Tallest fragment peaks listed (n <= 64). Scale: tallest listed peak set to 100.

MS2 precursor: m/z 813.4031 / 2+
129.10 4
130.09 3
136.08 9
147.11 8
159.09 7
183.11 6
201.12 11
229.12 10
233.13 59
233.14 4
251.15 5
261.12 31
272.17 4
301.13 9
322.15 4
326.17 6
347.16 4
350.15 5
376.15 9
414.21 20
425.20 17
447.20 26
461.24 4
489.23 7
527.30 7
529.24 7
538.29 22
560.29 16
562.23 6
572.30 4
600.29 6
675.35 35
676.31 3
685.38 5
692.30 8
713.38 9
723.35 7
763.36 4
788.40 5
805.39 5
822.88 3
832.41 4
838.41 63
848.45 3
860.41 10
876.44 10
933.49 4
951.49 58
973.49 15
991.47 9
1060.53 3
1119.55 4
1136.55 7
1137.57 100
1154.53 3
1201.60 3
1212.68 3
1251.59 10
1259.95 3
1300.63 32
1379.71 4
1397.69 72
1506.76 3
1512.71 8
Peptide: LDPYWLYHLYDK
Certainty: 99%
Alternatives: none close
Mods: none
Monoisotopic mass: 1624.7926 Da
Observed mass: 1624.792 Da
Ions assigned: 129.10 (y1-H2O); 130.09 (y1-NH3); 136.08 (imm. Y); 147.11 (y1); 159.09 (imm. W); 201.12 (a2); 229.12 (b2); 233.13 (int(PY-CO)); 251.15 (int(HL)); 261.12 (int(PY)); 301.13 (int(YH)); 322.15 (int(YW-CO)); 326.17 (b3); 350.15 (int(YW)); 376.15 (int(DPY)); 414.21 (int(LYH)); 425.20 (y3); 447.20 (int(PYW)); 461.24 (a4); 489.23 (b4); 527.30 (int(LYHL)); 529.24 (int(HLYD)); 538.29 (y4); 560.29 (y8-H2O++); 562.23 (int(DPYW)); 600.29 (int(WLYH)); 675.35 (y5); 723.35 (int(PYWLY)); 788.40 (b6); 838.41 (y6); 860.41 (int(PYWLYH)); 933.49 (y7-H2O); 951.49 (y7); 1119.55 (y8-H2O); 1137.57 (y8); 1201.60 (b9); 1300.63 (y9); 1397.69 (y10); 1512.71 (y11)

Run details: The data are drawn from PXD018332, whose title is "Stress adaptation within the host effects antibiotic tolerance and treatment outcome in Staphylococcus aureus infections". Species sampled: Staphylococcus aureus. Experimental condition: extract: insoluble protein fraction, trypsin digest. Proteolysis: trypsin. Acquired on Q Exactive.